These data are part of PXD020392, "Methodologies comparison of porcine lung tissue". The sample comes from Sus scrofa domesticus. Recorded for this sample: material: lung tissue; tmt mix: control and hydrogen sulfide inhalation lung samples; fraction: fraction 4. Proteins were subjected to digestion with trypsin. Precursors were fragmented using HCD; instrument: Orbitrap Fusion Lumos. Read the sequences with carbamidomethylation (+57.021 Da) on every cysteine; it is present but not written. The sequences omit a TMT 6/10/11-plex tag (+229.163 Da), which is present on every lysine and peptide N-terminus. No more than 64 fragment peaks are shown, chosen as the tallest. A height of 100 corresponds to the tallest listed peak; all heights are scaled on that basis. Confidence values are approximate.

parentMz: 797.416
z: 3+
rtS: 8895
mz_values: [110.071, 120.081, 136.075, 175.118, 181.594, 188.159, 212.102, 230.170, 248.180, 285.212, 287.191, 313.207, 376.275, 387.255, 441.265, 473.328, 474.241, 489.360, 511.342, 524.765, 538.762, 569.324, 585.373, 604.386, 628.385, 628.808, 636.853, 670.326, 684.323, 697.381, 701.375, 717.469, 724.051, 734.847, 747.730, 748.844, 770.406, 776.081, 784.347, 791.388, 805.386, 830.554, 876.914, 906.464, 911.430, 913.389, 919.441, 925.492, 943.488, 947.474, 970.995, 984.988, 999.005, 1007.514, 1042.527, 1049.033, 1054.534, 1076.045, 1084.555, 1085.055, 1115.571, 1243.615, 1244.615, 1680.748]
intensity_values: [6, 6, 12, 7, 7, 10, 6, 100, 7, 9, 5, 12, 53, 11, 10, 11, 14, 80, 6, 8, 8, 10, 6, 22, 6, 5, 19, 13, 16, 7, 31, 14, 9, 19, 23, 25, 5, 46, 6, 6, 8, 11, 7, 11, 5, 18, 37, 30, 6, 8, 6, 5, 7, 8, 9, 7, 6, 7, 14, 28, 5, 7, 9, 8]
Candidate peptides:
  M(+15.99)QQQLDEYQELLDIK plus a sodium ion in place of a proton (+21.982 Da), site not determined - high
Peak annotations:
ion	m/z
Imm-Y	136.08
intact tag	230.17
y1	376.28
b2-CH4SO	441.27
y2	489.36
b3-CH4SO	569.32
y3	604.39
y8^2	636.85
b4-CH4SO	697.38
y9^2	701.38
y4	717.47
precursor-CH4SO^3	776.08
y5	830.55
b6-CH4SO	925.49
y13^2	943.49
y14-NH3^2	999.01
y14^2	1007.51
b7-CH4SO	1054.53